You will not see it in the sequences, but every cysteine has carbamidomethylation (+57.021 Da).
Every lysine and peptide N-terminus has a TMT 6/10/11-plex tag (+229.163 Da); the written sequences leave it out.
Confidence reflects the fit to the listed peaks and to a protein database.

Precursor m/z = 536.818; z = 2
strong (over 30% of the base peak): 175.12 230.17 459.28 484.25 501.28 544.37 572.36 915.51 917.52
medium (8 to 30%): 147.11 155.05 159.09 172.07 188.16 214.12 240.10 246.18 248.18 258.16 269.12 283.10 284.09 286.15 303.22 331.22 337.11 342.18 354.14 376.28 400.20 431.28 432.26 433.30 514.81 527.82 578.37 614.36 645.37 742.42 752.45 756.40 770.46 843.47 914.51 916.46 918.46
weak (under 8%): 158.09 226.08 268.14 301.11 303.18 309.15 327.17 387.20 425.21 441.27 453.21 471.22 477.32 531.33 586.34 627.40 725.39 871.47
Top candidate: TQIPTQR
Assignment confidence: 0.98
PTMs: only the fixed ones | Calculated monoisotopic mass: 1071.6239 Da | Explained intensity: 51% | Bond coverage: 5 of 6 | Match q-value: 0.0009 | Order taken from the database: P4-T5
Peak assignments: 158.09 -> y1-NH3; 175.12 -> y1; 230.17 -> cleaved tag; 286.15 -> y2-NH3; 303.18 -> y2; 303.22 -> a1; 309.15 -> internal PTQ-H2O; 327.17 -> internal PTQ; 331.22 -> b1; 387.20 -> y3-NH3; 431.28 -> a2; 441.27 -> b2-H2O; 459.28 -> b2; 484.25 -> y4-NH3; 501.28 -> y4; 527.82 -> parent-H2O++; 544.37 -> a3; 572.36 -> b3; 614.36 -> y5; 725.39 -> y6-NH3; 742.42 -> y6; 752.45 -> b5-H2O; 770.46 -> b5

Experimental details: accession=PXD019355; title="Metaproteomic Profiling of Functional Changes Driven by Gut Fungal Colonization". The sample is from Mus musculus. The sample: material: jejunal tissue. The protease here was trypsin. Instrument and fragmentation method: Orbitrap Fusion Lumos, HCD.